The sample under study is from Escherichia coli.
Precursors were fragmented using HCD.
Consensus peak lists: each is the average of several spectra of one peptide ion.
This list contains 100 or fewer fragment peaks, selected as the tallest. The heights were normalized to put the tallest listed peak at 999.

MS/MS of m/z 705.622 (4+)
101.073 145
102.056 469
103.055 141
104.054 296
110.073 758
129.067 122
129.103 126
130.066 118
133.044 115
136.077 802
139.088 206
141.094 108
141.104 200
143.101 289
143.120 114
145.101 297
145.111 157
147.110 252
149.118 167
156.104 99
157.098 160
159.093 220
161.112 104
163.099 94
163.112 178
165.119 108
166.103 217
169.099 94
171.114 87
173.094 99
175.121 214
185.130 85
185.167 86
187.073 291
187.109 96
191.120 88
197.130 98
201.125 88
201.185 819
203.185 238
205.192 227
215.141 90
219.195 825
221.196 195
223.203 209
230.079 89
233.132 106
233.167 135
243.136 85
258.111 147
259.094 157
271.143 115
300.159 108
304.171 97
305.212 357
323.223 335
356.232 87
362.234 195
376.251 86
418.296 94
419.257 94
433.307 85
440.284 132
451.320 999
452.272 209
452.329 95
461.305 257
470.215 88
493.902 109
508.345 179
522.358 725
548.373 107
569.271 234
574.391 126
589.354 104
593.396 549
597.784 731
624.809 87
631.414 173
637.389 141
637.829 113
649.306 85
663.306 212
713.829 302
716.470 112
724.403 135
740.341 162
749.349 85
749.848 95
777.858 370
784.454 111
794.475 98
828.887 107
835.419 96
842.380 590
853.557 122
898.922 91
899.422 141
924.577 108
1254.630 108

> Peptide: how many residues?
The peptide is 21 residues long.

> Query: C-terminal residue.
Lysine, K.

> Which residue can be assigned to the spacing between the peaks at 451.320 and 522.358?
A residue mass of 71.037, that of alanine (A), matches the observed gap of 71.038.

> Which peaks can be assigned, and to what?
451.320	y1 +K[+304.2054]
522.358	y2 +A
593.396	y3 +A
853.557	y5 +FL
924.577	y6 +A
569.271	b7^2+
597.784	b8^2+ +G
663.306	b9^2+ +M
713.829	b10^2+ +T
749.349	b11^2+ +A
777.858	b12^2+ +G
842.380	b13^2+ +E
898.922	b14^2+ +L
433.307	y1-H2O
740.341	b11-H2O^2+
258.111	internal AEG
300.159	internal GEL
102.056	immonium E
104.054	immonium M
110.073	immonium H
133.044	immonium C(cam)
305.212	intact tag
452.329	y1 isotope
749.848	b11^2+ isotope
899.422	b14^2+ isotope

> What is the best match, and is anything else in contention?
[+304.2054]-FHTC[+57.0215]SAEGMTAGELVAFLAAK[+304.2054] - very strong, 99%

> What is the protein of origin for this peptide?
Uncharacterized protein YecH (yecH, P46887), residues 39 to 59.

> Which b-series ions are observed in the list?
b7, b8, b9, b10, b11, b12, b13 and b14.

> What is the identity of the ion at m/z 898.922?
You are looking at b14^2+ at m/z 898.922, which corresponds to the first 14 residues (FHTCSAEGMTAGEL), charge 2+.

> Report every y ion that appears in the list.
y1, y2, y3, y5 and y6.